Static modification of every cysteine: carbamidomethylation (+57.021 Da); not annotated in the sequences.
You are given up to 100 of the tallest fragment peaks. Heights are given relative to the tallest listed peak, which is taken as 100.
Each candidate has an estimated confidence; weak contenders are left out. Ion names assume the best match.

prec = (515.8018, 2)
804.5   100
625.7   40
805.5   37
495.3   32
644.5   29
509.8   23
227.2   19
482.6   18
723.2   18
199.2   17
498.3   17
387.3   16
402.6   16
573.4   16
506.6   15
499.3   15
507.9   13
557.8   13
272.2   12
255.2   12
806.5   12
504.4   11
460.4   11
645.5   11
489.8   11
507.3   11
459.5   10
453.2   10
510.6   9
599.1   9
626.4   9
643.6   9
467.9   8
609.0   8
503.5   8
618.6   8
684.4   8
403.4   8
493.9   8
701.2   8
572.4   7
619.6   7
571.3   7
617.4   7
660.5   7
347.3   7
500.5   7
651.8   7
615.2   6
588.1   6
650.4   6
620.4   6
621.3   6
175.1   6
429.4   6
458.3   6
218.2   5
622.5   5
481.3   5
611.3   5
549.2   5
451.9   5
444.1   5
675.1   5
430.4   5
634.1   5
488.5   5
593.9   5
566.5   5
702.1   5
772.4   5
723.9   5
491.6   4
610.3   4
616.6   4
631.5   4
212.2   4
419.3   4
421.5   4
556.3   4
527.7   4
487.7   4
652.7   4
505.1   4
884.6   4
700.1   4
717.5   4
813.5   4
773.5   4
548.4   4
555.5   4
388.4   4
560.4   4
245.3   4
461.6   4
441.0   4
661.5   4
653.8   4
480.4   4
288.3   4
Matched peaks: 218.2 = y2+, 347.3 = y3+, 460.4 = y4+, 573.4 = y5+, 644.5 = y6+, 804.5 = y7+, 459.5 = y8++, 227.2 = b2+, 387.3 = b3+, 458.3 = b4+, 571.3 = b5+, 684.4 = b6+, 813.5 = b7+, 884.6 = b8+, 555.5 = y5-H2O+, 626.4 = y6-H2O+, 199.2 = a2+, 388.4 = b3+ iso1, 461.6 = y4+ iso1, 645.5 = y6+ iso1, 805.5 = y7+ iso1
Match: IICALLEAK - secure, 99%
Formula: C46H83N11O13S; Error: -0.2 ppm; Share of listed intensity explained: 34%; Cleavages seen: 8 of 8; Stretches of unproven order: none

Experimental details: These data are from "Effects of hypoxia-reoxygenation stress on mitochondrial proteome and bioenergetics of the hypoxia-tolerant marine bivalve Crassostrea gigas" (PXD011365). Sample: Magallana gigas. Conditions of this sample: material: gill mitochondria; extract: phosphoprotein-enriched mitochondrial proteins. The proteins had been digested by trypsin. Fragments were measured at unit resolution, so match them within 0.5 m/z.